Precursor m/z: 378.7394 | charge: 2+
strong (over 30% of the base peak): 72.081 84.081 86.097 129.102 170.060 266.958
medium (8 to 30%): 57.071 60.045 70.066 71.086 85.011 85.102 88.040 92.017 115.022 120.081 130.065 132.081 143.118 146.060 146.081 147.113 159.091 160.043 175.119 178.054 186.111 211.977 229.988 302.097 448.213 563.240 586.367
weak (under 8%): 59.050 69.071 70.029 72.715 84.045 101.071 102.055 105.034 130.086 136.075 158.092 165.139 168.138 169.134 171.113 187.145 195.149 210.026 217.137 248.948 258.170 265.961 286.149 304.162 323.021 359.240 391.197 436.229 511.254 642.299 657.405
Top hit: VANILAR
Confidence: 75%
Alternative assignments: GLNIALR (confidence 10%); GIVQLAR (confidence 5%)
Different peptides fit this precursor.
Annotation (first sequence): 175.119 y1 | 359.240 y3 | 586.367 y5 | 657.405 y6 | 171.113 b2 | 158.092 y1-NH3 | 143.118 a2 | 72.081 Imm-V | 86.097 Imm-L/I

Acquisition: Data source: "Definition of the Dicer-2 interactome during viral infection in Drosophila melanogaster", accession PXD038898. The material is from Drosophila melanogaster. Experimental condition: material: whole adult flies; extract: anti-GFP immunoprecipitate. Digest: trypsin. MS/MS acquired on Q Exactive.